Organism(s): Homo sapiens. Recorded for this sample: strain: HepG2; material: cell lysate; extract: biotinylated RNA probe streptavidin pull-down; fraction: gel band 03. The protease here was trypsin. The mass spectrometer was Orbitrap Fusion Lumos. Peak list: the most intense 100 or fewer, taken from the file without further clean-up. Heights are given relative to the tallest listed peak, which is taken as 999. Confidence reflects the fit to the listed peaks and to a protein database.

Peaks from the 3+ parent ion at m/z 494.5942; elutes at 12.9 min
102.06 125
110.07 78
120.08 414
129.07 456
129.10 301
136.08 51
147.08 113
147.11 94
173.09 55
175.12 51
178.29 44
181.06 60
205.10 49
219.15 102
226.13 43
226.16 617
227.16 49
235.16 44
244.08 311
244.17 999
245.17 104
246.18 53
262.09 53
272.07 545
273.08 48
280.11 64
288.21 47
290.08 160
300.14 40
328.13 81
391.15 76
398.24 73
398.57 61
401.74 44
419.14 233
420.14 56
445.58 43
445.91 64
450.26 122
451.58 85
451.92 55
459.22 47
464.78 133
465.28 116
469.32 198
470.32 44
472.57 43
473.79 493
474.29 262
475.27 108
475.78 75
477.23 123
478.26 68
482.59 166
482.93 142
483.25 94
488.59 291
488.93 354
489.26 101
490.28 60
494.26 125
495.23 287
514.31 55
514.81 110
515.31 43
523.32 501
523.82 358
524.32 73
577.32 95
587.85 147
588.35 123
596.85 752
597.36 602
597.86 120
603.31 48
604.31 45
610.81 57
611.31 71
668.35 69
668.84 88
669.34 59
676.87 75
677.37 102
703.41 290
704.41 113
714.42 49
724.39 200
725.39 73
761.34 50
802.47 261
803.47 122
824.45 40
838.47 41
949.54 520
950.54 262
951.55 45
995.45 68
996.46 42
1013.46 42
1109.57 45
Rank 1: EC[Carbamidomethyl]FVSRPHPKPK (prob. 0.99)
Modified residues: carbamidomethylation on C2; Precursor mass error: -0.1 ppm; Explained intensity: 62%; Bonds covered: 7 of 11; From protein: Antiviral innate immune response receptor RIG-I (RIGI, O95786); Observed mass: 1480.761 Da; Residues whose order the peaks leave open: S5-H8, P9-K10
Explained peaks: 102.06 a1, 110.07 imm. H, 120.08 imm. F, 129.10 y1-H2O, 147.11 y1, 226.16 y2-H2O, 227.16 y2-H2O M+1, 235.16 y4 2+, 244.17 y2, 245.17 y2 M+1, 262.09 a2, 272.07 b2-H2O, 273.08 b2-H2O M+1, 290.08 b2, 398.24 y10 3+, 398.57 y10 3+ M+1, 419.14 b3-H2O, 420.14 b3-H2O M+1, 451.58 y11 3+, 451.92 y11 3+ M+1, 464.78 y8-H2O 2+, 469.32 y4, 470.32 y4 M+1, 473.79 y8 2+, 474.29 y8 2+ M+1, 478.26 int SRPH, 488.59 precursor-H2O 3+, 488.93 precursor-H2O 3+ M+1, 489.26 precursor-H2O 3+ M+2, 490.28 int FVSR, 514.31 y9-H2O 2+, 514.81 y9-NH3 2+, 515.31 y9-NH3 2+ M+1, 523.32 y9 2+, 523.82 y9 2+ M+1, 524.32 y9 2+ M+2, 587.85 y10-H2O 2+, 588.35 y10-H2O 2+ M+1, 596.85 y10 2+, 597.36 y10 2+ M+1, 597.86 y10 2+ M+2, 610.81 b10-H2O 2+, 611.31 b10-H2O 2+ M+1, 676.87 y11 2+, 677.37 y11 2+ M+1, 761.34 b6-H2O, 995.45 b8-H2O, 996.46 b8-H2O M+1, 1013.46 b8